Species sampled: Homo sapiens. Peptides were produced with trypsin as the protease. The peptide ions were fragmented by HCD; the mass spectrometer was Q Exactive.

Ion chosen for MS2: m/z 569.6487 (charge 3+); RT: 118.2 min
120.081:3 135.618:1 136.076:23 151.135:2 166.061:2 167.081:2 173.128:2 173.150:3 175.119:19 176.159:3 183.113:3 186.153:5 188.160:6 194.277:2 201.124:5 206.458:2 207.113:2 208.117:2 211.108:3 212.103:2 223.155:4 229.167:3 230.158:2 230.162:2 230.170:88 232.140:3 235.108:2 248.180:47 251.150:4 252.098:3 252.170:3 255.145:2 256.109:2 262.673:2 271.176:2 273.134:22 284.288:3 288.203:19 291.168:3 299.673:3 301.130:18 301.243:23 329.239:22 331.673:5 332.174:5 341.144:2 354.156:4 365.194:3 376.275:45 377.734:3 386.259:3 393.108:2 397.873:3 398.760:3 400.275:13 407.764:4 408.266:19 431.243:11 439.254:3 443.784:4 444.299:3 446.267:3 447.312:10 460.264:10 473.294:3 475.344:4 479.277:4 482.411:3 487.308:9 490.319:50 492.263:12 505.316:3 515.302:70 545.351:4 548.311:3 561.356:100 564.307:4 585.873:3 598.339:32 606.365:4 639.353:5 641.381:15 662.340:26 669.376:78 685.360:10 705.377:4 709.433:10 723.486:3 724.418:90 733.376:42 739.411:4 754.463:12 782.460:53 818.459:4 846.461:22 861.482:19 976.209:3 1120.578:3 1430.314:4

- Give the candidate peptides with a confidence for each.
  [TMT6plex]-VADM[Oxidation]ALHYANK[TMT6plex] (99%)

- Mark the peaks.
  {"561.356": "y3", "724.418": "y4", "230.170": "tag ion", "669.376": "b5-64", "515.302": "b3", "782.460": "b6-64", "490.319": "y2", "376.275": "y1", "733.376": "b5", "598.339": "b4-64", "662.340": "b4", "301.243": "a1", "136.076": "immonium Y", "273.134": "int(HY-28)", "329.239": "b1", "846.461": "b6", "861.482": "y5", "301.130": "int(HY)", "400.275": "b2", "492.263": "b7(2+)", "431.243": "y5(2+)", "487.308": "a3", "705.377": "a5", "479.277": "y6-17(2+)", "223.155": "int(LH-28)", "251.150": "int(LH)", "818.459": "a6", "473.294": "y2-17", "235.108": "int(YA)", "207.113": "int(YA-28)"}

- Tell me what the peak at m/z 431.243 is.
  m/z 431.243 corresponds to y5(2+), i.e. the last 5 residues (HYANK), charge 2+.